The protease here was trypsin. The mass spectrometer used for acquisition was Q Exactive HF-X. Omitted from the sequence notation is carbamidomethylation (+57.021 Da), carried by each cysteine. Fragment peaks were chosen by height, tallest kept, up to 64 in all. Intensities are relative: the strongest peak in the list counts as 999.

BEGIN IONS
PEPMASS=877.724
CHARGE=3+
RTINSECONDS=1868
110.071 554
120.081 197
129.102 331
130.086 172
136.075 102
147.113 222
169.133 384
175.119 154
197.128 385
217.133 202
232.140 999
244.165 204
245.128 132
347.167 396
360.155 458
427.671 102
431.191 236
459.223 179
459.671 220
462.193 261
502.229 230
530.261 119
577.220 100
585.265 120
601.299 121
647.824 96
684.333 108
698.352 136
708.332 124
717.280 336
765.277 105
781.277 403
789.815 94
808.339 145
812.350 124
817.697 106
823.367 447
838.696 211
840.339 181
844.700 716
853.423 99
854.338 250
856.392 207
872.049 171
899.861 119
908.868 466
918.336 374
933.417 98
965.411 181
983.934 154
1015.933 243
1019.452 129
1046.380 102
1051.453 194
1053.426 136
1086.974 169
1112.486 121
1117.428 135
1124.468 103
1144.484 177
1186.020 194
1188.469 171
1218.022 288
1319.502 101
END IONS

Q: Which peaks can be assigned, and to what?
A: y1 at 175.119, y2 at 232.140, y3 at 347.167, y4 at 462.193, y5 at 577.220, y7 at 781.277, y8 at 918.336, y8^2 at 459.671, y10 at 1117.428, y11 at 1188.469, y12 at 1319.502, y15^2 at 789.815, y16^2 at 840.339, y17^2 at 908.868, y18^2 at 965.411, y19^2 at 1015.933, y20^2 at 1051.453, y21^2 at 1086.974, y22^2 at 1144.484, y23^2 at 1218.022, y23^3 at 812.350, y24^3 at 844.700, b2 at 197.128, b4 at 459.223, b5 at 530.261, b6 at 601.299, y7-CH4SO at 717.280, y8-CH4SO at 854.338, y8-CH4SO^2 at 427.671, y10-CH4SO at 1053.426, y11-CH4SO at 1124.468, y16-CH4SO^2 at 808.339, y17-H2O^2 at 899.861, y18-CH4SO^2 at 933.417, y19-CH4SO^2 at 983.934, y22-CH4SO^2 at 1112.486, y23-CH4SO^2 at 1186.020, b7-H2O at 684.333, b13-H2O^2 at 647.824, b20-NH3^2 at 1019.452, a2 at 169.133, prec-CH4SO^3 at 856.392, prec-NH3^3 at 872.049, PF-CO internal at 217.133, PF internal at 245.128, PFD internal at 360.155, PFDA internal at 431.191, PFDAA internal at 502.229, immonium H at 110.071, immonium F at 120.081

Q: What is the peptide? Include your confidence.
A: VPFDAATLHTSTAMAAQHGM(+15.99)DDDGR
ID confidence: high, 99%
Other possibilities: nothing close